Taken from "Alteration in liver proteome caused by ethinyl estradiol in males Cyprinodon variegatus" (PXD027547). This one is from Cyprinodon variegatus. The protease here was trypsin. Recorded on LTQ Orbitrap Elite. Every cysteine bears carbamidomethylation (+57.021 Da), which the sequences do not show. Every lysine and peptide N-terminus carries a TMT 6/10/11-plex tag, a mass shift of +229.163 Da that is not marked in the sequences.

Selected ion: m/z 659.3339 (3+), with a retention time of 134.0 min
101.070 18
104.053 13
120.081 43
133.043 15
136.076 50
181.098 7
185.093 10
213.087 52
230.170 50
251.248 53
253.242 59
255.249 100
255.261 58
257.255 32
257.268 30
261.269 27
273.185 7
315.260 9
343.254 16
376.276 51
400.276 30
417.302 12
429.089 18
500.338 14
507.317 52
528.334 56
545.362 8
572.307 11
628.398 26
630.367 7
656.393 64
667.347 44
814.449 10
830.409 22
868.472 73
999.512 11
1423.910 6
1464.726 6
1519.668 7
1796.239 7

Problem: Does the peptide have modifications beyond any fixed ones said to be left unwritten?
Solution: No, none.

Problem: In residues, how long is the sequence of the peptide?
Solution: 12 residues.

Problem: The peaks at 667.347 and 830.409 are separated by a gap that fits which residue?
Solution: Delta = 163.062; match: tyrosine (Y) (residue mass 163.063).

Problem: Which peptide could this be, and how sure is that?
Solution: LGQQPDMFYCMK
Match confidence: 0.99
Next best: n/a

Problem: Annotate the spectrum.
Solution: 101.070 (immonium Q), 104.053 (immonium M), 120.081 (immonium F), 133.043 (immonium C(cam)), 136.076 (immonium Y), 185.093 (internal PD-CO), 213.087 (internal PD), 230.170 (tag ion), 315.260 (a1), 343.254 (b1), 376.276 (y1), 400.276 (b2), 500.338 (a3), 507.317 (y2), 528.334 (b3), 628.398 (a4), 656.393 (b4), 667.347 (y3), 830.409 (y4), 868.472 (b6), 999.512 (b7)

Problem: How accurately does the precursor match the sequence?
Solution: +1.4 ppm, based on a calculated m/z of 659.3330.

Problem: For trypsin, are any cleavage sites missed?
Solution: No missed sites.

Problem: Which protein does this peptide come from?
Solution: alanine transaminase (A0A3Q2EGZ6), residues 451 to 462.